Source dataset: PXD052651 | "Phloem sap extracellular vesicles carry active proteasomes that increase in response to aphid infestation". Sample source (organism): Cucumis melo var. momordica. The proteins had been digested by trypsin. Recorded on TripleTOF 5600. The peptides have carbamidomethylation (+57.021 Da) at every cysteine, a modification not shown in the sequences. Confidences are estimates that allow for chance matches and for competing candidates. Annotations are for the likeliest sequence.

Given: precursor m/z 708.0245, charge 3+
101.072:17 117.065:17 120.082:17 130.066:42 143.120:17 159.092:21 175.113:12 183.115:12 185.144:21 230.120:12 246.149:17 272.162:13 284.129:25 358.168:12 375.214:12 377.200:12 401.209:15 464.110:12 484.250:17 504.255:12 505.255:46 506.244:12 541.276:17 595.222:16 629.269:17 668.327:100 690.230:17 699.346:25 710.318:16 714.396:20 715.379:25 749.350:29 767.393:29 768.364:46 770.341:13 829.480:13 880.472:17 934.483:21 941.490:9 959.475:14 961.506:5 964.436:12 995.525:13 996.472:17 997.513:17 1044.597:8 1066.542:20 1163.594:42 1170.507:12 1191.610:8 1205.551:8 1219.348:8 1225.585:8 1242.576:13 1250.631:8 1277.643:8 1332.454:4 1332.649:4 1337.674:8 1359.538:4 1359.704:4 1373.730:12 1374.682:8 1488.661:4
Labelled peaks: immonium F (120.082), a2 (143.120), b3 (272.162), y4 (505.255), y5 (668.327), b8 (749.350), y6 (767.393), y7 (880.472), b10-H2O (941.490), b10 (959.475), y9 (1066.542), y10 (1163.594), b14-H2O (1337.674), y12 (1373.730)
Proposed peptides:
1) AVTFGDGTPLPADIVYGCLR (fairly confident)
Formula: C95H148N24O29S | Calculated monoisotopic mass: 2121.0565 Da | Explained intensity: 34% | Backbone bonds with an ion: 8 of 19 | Protein: Clavaminate synthase-like protein (E5676_scaffold347G00420, A0A5A7V0W2) | Residues: 262-281 | Taxon: Cucumis melo | Observed mass: 2121.052 Da | Order taken from the database: A1-T3, F4-T8, P9-L10, A12-D13, G17-R20